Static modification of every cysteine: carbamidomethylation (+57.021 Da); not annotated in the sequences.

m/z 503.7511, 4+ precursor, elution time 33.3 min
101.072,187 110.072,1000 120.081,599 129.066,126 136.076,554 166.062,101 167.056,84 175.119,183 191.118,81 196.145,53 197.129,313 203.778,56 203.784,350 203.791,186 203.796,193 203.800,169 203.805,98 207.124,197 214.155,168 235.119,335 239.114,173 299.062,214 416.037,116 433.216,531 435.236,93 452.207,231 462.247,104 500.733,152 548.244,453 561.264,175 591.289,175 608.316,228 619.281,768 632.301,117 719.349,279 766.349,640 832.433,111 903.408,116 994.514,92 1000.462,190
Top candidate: QLTHQQIYPHFADGSNR (high, 99%)
Elemental formula: C88H130N28O27
Monoisotopic mass: 2010.9660 Da
Error: +4.6 ppm
Share of listed intensity explained: 75%
Backbone bonds with an ion: 8 of 16
Residues whose order the peaks leave open: Q1-Q5, Q6-Y8, G14-N16
Identified fragments: 101.072 a1, 110.072 immonium H, 120.081 immonium F, 136.076 immonium Y, 175.119 y1, 207.124 internal-PH-CO, 214.155 a2, 235.119 internal-PH, 239.114 internal-TH, 433.216 y4, 452.207 y8++, 462.247 b4-H2O, 500.733 y9++, 548.244 y5, 591.289 b5-NH3, 608.316 b5, 619.281 y6, 719.349 b6-NH3, 766.349 y7, 832.433 b7-NH3, 903.408 y8, 994.514 b8-H2O, 1000.462 y9

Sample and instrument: The sample under study is from Homo sapiens. U2OS cells expressing lysine-deficient tagged SUMO; SUMO conjugates purified, digested, SUMO-modified peptides enriched and analysed unfractionated and in fractions by nanoLC-MS/MS on a Q Exactive HF. The sample was digested using trypsin. Precursor fragmentation: HCD.